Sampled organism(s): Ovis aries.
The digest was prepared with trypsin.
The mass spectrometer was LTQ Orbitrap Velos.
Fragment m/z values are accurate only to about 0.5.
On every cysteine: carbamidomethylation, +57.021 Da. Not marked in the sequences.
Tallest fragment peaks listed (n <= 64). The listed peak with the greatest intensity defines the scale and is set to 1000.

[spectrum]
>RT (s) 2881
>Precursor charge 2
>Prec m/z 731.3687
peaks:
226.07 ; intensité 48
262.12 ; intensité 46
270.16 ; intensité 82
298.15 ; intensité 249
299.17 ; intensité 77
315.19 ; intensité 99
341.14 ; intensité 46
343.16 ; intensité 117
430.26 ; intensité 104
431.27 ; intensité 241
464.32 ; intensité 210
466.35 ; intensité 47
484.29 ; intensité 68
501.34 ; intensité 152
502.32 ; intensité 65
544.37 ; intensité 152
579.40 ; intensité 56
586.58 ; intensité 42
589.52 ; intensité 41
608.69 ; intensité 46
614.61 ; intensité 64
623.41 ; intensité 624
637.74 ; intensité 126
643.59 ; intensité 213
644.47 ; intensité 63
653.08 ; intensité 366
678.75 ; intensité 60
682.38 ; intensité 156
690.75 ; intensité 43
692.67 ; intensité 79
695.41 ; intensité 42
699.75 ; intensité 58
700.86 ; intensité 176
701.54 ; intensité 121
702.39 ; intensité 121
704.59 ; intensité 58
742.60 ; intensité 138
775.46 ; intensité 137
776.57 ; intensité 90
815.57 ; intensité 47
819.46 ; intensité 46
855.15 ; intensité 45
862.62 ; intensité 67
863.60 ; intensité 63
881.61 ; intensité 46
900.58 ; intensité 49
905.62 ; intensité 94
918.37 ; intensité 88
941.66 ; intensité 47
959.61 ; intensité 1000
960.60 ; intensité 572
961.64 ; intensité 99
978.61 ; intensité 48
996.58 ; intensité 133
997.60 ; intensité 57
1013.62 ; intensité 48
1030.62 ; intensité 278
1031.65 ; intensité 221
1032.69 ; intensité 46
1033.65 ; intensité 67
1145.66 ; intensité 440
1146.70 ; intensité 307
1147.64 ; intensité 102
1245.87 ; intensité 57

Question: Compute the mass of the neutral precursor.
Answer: By the relation M = (m/z − 1.00728) × 2, M is 1460.723 Da.

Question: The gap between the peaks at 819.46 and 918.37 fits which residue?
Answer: Taking the difference yields 98.91, in agreement with valine (V), residue mass 99.07.

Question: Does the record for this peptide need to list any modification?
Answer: Modifications to report: none.

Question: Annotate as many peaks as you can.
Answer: 431.27 y4 | 544.37 y5 | 643.59 y6 | 742.60 y7 | 905.62 y8 | 1033.65 y9 | 1245.87 y11 | 623.41 y11^2 | 819.46 b7 | 918.37 b8 | 900.58 b8-H2O | 1013.62 b9-H2O | 644.47 y6 isotope

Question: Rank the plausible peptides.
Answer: SEPDQYVVIGAQR
P(correct): 0.99

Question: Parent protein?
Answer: Transferrin receptor protein 2 (JEQ12_012662, A0A835ZL53), residues 810 to 822; number of other genes with the same peptide: 1.